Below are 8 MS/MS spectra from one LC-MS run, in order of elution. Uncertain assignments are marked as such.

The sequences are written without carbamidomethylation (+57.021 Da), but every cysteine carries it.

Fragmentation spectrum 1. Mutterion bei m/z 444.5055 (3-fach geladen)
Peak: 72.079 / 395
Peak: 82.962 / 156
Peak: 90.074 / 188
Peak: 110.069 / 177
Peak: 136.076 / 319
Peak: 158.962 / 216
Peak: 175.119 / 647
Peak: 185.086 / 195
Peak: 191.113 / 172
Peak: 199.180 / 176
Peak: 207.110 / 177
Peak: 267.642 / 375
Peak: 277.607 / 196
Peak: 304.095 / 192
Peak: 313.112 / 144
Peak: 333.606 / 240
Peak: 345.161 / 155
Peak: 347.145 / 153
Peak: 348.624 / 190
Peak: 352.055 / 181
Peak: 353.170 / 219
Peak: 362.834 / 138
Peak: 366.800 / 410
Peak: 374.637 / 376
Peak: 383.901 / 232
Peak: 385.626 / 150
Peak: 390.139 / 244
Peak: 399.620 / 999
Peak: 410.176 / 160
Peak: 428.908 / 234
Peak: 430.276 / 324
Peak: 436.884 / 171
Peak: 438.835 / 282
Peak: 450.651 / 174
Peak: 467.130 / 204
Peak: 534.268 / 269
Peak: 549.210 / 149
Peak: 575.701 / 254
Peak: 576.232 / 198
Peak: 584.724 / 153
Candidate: YAHGESDPFDR + a calcium ion in place of two protons (+37.947 Da) (site open) 30%; anything else 70%
Peaks accounted for:
- imm H, 110.07
- imm Y, 136.08
- y1, 175.12
- a2, 207.11
- y4++, 267.64
- b7++, 399.62
- precursor-NH3+++, 438.84
- y4, 534.27
- y9++, 549.21
- y10++, 584.72

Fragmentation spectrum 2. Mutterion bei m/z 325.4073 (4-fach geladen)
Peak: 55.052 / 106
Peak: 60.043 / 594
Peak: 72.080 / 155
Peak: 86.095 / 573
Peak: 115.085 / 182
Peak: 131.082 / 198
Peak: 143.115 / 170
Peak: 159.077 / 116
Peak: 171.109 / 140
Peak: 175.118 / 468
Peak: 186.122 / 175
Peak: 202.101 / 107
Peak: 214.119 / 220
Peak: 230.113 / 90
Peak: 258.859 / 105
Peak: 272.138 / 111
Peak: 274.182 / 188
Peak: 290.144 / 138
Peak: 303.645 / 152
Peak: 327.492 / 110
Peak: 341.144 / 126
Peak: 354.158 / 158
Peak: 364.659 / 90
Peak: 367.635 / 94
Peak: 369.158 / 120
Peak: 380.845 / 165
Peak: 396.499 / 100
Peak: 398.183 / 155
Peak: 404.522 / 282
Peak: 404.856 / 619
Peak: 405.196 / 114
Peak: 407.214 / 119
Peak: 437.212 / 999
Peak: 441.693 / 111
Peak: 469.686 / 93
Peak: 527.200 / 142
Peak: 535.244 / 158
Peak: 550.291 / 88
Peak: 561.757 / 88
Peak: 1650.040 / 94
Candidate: SAALEVATEDVR plus a potassium ion in place of a proton (+37.956 Da), site not determined 35%; anything else 65%
Peaks accounted for:
- imm S, 60.04
- imm V, 72.08
- imm L/I, 86.10
- a2, 131.08
- b2, 159.08
- y1, 175.12
- b3, 230.11
- y11++++, 303.65
- y6++, 364.66
- y9++, 535.24
- y10-H2O++, 561.76

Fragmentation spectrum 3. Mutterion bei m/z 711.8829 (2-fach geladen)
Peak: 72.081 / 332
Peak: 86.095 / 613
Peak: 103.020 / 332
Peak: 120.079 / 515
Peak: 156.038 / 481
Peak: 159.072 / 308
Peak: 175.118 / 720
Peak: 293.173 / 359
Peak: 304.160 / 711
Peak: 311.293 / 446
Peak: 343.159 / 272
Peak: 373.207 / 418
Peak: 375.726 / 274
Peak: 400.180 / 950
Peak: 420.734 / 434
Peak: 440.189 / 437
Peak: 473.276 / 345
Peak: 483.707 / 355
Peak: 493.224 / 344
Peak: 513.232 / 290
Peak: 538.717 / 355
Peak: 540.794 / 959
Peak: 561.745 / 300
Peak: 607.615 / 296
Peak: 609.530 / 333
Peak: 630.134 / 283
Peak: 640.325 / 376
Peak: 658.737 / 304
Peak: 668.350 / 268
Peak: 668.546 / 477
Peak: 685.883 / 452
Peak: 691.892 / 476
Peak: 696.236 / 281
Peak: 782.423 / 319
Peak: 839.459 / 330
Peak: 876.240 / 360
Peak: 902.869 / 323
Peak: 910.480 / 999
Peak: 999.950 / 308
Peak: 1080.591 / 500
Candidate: [Carbamyl]-DAIGIAGTAHNALR 65%; anything else 35%
Peaks accounted for:
- imm L/I, 86.10
- y1, 175.12
- b3, 343.16
- b4, 400.18
- y4, 473.28
- y11++, 540.79
- y7, 782.42
- y9, 910.48
- y11, 1080.59

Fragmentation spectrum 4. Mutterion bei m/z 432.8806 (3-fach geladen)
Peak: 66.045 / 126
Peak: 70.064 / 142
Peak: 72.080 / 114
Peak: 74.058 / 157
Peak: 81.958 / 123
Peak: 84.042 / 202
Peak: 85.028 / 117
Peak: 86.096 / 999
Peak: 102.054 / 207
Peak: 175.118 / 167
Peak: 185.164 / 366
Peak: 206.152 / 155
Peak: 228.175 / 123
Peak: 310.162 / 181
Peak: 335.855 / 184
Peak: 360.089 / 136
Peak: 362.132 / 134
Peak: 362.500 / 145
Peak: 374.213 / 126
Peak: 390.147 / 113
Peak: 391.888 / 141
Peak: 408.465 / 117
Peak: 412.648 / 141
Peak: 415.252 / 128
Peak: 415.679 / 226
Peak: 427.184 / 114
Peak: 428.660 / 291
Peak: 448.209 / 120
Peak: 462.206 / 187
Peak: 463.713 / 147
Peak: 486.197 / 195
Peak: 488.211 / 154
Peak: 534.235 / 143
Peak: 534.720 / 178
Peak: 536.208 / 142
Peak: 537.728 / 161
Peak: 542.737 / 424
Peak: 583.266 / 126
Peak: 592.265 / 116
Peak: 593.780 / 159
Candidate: LVLPGEFEAQR with a calcium ion in place of two protons (+37.947 Da); the site is not settled 90%
Peaks accounted for:
- imm P, 70.06
- imm V, 72.08
- imm L/I, 86.10
- imm E, 102.05
- y1, 175.12
- a2, 185.16
- y3, 374.21
- y7-H2O++, 428.66
- y8++, 486.20
- y9++, 542.74
- y10-H2O++, 583.27

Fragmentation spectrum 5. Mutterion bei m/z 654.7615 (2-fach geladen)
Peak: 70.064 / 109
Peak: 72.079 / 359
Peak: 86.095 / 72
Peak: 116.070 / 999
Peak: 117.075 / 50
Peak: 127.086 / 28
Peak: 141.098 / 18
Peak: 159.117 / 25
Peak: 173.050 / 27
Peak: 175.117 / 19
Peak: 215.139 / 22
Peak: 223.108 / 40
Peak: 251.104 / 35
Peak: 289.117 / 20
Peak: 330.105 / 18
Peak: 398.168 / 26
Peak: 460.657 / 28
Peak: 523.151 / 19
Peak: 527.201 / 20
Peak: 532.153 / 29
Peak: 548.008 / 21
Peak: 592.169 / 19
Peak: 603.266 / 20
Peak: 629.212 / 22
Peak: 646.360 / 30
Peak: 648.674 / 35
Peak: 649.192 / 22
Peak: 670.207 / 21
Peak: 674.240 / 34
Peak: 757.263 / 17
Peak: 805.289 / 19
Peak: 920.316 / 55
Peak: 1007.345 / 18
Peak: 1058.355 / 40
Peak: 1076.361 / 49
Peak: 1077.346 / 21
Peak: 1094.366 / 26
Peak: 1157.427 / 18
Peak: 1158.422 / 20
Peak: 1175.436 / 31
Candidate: SYFEM[Oxidation]MDSSVP 85%; SYFEMM[Oxidation]DSSVP 15%
Localization is not certain.
Peaks accounted for, taking the likeliest candidate:
- imm P, 70.06
- imm V, 72.08
- y1, 116.07
- y1 isotope, 117.08
- y2, 215.14
- a2, 223.11
- b2, 251.10
- b3, 398.17
- int EM[Oxidation]MD, 523.15
- b5, 674.24
- b6, 805.29
- b7, 920.32
- b8, 1007.35
- b9-H2O, 1076.36
- b9, 1094.37
- b10-H2O, 1175.44

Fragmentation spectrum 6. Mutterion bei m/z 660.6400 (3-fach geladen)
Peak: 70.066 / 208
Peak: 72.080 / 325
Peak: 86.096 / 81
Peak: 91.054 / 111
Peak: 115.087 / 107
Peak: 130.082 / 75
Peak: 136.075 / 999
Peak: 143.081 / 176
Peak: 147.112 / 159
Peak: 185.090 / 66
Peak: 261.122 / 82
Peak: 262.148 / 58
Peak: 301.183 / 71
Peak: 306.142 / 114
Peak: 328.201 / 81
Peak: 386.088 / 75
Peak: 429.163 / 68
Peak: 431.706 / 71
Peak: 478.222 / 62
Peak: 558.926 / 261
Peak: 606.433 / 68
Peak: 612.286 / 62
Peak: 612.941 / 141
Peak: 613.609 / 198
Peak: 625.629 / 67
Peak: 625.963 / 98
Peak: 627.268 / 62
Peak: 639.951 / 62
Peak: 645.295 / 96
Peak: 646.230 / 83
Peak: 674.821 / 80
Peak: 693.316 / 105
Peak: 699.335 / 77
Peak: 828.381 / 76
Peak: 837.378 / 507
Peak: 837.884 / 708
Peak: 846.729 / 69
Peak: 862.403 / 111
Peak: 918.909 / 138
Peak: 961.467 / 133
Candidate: AAYPDDFRDTLSEMGYK isolated at M+1 45%; anything else 55%
Peaks accounted for:
- imm P, 70.07
- imm L/I, 86.10
- a2, 115.09
- imm Y, 136.08
- b2, 143.08
- y1, 147.11
- int YP, 261.12
- b3, 306.14
- y15+++, 612.94
- y5, 627.27
- y14-H2O++, 828.38
- y14++, 837.38
- y14++ isotope, 837.88
- y15++, 918.91

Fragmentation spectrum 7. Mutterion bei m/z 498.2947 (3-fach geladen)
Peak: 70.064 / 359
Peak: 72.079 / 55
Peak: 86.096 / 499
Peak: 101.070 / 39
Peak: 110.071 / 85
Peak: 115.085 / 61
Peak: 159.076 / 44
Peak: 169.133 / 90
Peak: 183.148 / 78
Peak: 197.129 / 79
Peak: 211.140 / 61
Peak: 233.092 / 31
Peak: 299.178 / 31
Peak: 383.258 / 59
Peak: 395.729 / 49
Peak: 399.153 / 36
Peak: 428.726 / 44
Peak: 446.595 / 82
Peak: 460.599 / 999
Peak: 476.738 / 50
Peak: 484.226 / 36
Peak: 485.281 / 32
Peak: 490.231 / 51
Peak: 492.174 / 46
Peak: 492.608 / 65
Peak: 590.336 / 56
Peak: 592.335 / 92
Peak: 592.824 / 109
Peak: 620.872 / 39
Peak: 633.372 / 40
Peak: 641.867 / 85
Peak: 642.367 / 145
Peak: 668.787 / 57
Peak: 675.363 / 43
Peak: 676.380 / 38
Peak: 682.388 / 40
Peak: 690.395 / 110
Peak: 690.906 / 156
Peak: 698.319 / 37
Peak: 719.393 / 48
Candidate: LPVTLIHEMIK[Carbamyl]R 60%; anything else 40%
Peaks accounted for:
- imm P, 70.06
- imm V, 72.08
- imm L/I, 86.10
- imm H, 110.07
- a2, 183.15
- b2, 211.14
- y6++, 428.73
- y11+++, 460.60
- y4, 590.34
- y9++, 592.34
- y10++, 641.87
- y11++, 690.40
- y5, 719.39

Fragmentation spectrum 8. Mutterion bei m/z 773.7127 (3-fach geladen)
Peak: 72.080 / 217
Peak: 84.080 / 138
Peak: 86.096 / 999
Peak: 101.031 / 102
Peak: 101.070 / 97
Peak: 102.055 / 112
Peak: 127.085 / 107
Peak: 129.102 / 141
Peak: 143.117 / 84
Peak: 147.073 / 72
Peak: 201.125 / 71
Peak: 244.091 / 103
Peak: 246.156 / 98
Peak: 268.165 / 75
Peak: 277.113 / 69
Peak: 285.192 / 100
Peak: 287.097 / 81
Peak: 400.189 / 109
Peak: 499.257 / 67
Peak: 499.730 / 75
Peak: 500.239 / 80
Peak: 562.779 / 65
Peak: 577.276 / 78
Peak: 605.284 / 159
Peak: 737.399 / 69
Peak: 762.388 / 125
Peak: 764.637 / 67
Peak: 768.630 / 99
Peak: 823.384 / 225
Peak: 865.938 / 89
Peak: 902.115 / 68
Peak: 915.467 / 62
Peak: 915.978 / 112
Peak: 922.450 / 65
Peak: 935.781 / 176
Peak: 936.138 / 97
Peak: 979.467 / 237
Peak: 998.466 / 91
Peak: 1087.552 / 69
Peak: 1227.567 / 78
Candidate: [Carbamyl]-GADIVYHAAGATGLGVFEAAEEK 35%; anything else 65%
Peaks accounted for:
- imm V, 72.08
- imm K-NH3, 84.08
- imm L/I, 86.10
- imm E, 102.06
- y1-H2O, 129.10
- b3, 287.10
- b4, 400.19
- b5, 499.26
- b10++, 499.73
- b13-H2O++, 605.28
- y7, 823.38
- y8, 922.45
- y9, 979.47
- b10, 998.47
- b13, 1227.57

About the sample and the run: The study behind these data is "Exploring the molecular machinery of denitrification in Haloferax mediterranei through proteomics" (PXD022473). Source organism: Haloferax mediterranei ATCC 33500. Enzyme used for proteolysis: trypsin. Peptides were fragmented with CID.